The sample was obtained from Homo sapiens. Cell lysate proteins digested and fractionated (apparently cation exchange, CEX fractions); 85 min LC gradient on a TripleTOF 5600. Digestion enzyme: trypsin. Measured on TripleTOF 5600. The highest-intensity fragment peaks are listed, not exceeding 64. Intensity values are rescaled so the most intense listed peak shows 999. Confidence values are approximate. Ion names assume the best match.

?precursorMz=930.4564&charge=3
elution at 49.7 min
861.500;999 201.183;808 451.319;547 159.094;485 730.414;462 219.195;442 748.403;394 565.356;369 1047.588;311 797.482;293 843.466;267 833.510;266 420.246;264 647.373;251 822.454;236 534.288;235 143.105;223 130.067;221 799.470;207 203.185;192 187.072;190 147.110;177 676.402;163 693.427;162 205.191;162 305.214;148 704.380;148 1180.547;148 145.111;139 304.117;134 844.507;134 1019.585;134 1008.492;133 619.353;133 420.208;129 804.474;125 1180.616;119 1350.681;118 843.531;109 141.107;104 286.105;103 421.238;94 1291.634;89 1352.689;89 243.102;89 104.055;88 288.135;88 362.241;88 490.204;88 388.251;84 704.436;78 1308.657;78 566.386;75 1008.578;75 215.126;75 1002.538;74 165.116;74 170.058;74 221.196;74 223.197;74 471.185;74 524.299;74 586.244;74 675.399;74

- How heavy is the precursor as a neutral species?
  Multiplying (m/z − 1.00728) by 3 gives a neutral mass of 2788.347 Da.

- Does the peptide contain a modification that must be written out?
  Reportable modification: yes; an iTRAQ 8-plex tag on the N-terminus and an iTRAQ 8-plex tag on K19.

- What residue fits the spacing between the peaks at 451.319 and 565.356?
  The spacing of 114.037 matches asparagine (N), whose residue mass is 114.043.

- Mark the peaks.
  451.319 (y1 +K[+304.2054]); 565.356 (y2 +N); 693.427 (y3 +Q); 822.454 (y4 +E); 1308.657 (y9); 420.246 (b1 +[+304.2054]-D); 534.288 (b2 +N); 647.373 (b3 +L); 748.403 (b4 +T); 861.500 (b5 +L); 1047.588 (b6 +W); 1350.681 (b9 +TSD); 676.402 (y3-NH3); 1291.634 (y9-NH3); 730.414 (b4-H2O); 833.510 (a5); 1019.585 (a6); 187.072 (int GE); 286.105 (int TSD-H2O); 288.135 (int WT); 304.117 (int TSD); 104.055 (imm M); 159.094 (imm W); 305.214 (intact tag)

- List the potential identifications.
  [+304.2054]-DNLTLWTSDMQGDGEEQNK[+304.2054]
Match confidence: near certain

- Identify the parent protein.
  14-3-3 protein epsilon (YWHAE, P62258), residues 226 to 244.

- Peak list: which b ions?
  b1, b2, b3, b4, b5, b6 and b9.

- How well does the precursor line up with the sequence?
  Compared with the calculated m/z (930.4551), the error amounts to +1.4 ppm.